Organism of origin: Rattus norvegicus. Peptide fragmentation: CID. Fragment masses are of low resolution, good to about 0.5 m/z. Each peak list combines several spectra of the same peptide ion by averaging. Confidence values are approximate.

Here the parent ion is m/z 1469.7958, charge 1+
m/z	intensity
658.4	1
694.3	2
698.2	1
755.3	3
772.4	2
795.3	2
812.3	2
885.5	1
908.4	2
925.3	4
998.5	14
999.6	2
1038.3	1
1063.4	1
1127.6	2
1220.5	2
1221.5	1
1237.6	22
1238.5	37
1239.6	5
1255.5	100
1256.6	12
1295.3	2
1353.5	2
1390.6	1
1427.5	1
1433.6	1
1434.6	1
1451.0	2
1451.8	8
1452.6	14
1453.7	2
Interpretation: VDQEIINIIQER - very strong
Molecular formula: C63H108N18O22; Order not shown by the fragments: V1-D2, Q3-E4, I5-R12
Fragment ions: 998.5 y8, 999.6 y8 13C, 1237.6 y10-H2O, 1238.5 y10-NH3, 1239.6 y10-NH3 13C, 1255.5 y10, 1256.6 y10 13C, 1451.8 precursor-H2O, 1452.6 precursor-NH3